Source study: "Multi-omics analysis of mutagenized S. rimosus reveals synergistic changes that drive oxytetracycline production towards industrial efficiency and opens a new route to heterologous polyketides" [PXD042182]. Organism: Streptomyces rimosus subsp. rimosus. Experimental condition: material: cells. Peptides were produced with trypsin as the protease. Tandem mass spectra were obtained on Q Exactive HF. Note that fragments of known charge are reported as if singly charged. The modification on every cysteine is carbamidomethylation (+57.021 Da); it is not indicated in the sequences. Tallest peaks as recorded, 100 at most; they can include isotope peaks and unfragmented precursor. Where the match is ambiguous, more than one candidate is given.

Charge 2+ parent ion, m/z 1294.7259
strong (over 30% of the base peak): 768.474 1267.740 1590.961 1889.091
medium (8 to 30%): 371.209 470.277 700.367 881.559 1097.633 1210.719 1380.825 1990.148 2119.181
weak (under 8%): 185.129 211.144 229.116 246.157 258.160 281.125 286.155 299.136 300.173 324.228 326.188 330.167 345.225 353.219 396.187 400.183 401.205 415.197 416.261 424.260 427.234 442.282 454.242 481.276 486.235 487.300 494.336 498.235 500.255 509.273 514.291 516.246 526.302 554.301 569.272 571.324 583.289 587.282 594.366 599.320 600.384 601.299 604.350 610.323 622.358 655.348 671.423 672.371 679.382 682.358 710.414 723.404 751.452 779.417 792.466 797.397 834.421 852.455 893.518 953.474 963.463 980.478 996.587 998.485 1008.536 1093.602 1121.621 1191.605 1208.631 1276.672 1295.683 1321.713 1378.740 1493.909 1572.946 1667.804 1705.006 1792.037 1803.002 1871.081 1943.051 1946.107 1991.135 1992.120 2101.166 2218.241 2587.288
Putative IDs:
- AIWVETPSNPLLGITDIPALAAVAR - almost certain
Mods: none | Molecular formula: C119H194N30O34 | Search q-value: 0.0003 | Organism: Streptomyces rimosus | Order taken from the database: A1-I2, A24-R25
Marked peaks:
185.129	b2
211.144	internal PL
246.157	y2
258.160	internal WV-CO
281.125	internal PSN-H2O
286.155	internal WV
299.136	internal PSN
300.173	internal IW
324.228	internal PLL
330.167	internal VET
345.225	y3
353.219	internal PALA
371.209	b3
396.187	internal PSNP
400.183	internal TPSN
415.197	internal WVE
416.261	y4
424.260	internal PALAA
442.282	a4
470.277	b4
487.300	y5
494.336	internal PLLGI
509.273	internal PSNPL
516.246	internal WVET
571.324	a5
599.320	b5
600.384	y6
622.358	internal PSNPLL
671.423	y7
672.371	a6
682.358	b6-H2O
700.367	b6
751.452	y8-NH3
768.474	y8
779.417	b7-H2O
881.559	y9
980.478	b9-H2O
996.587	y10
1097.633	y11
1191.605	b11-NH3
1208.631	b11
1210.719	y12
1267.740	y13
1321.713	b12
1378.740	b13
1380.825	y14
1493.909	y15
1572.946	y16-H2O
1590.961	y16
1705.006	y17
1792.037	y18
1871.081	y19-H2O
1889.091	y19
1990.148	y20
1991.135	y20 iso1
2101.166	y21-H2O
2119.181	y21
2218.241	y22